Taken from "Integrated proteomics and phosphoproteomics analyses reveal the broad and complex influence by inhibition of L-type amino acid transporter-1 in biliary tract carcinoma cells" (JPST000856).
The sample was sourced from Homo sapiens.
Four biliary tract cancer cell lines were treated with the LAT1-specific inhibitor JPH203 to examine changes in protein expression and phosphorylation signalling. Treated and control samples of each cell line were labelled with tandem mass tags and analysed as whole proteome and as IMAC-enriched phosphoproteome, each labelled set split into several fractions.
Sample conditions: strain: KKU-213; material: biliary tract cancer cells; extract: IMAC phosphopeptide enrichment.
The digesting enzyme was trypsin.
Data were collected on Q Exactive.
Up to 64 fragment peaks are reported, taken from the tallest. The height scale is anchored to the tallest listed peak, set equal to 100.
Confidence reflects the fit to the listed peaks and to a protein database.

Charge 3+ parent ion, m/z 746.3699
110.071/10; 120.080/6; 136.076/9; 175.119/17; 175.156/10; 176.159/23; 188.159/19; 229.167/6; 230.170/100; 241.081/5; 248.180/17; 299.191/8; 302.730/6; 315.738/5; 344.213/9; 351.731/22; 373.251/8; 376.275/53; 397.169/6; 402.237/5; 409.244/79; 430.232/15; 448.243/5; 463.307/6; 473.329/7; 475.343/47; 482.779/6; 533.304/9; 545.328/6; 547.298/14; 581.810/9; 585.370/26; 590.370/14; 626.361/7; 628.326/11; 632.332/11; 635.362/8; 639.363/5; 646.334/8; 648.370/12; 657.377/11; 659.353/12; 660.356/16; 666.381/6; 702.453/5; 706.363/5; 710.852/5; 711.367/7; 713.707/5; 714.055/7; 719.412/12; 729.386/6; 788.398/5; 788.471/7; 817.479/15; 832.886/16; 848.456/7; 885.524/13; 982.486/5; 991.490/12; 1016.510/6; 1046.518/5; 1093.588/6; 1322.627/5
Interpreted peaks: 376.275 [y1 +K(+229.16)]; 475.343 [y2 +V]; 590.370 [y3 +D]; 719.412 [y4 +E]; 848.456 [y5 +E]; 702.453 [b2 +(+229.16)-K(+229.16)D]; 351.731 [b2 2+]; 817.479 [b3 +D]; 409.244 [b3 2+]; 482.779 [b4 2+ +F]; 1093.588 [b5 +E]; 547.298 [b5 2+]; 1046.518 [y7-H3PO4]; 1322.627 [y9-H3PO4]; 581.810 [b6-H3PO4 2+]; 646.334 [b7-H3PO4 2+]; 710.852 [b8-H3PO4 2+]; 832.886 [b10-H3PO4 2+]; 713.707 [p-H3PO4 3+]; 120.080 [immonium F]; 230.170 [tag ion]
Proposed peptide: (+229.16)-K(+229.16)DDFES(+79.97)EEEDVK(+229.16), confident
Formula: C85[13C]12H153N17[15N]3O37P
Monoisotopic mass: 2236.0757 Da
Mass error: +5.4 ppm
Bonds covered: 9 of 11
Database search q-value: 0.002
Protein's organism: Homo sapiens
Termini: one end was not made by the enzyme
Order taken from the database: K1-D2, S6-E7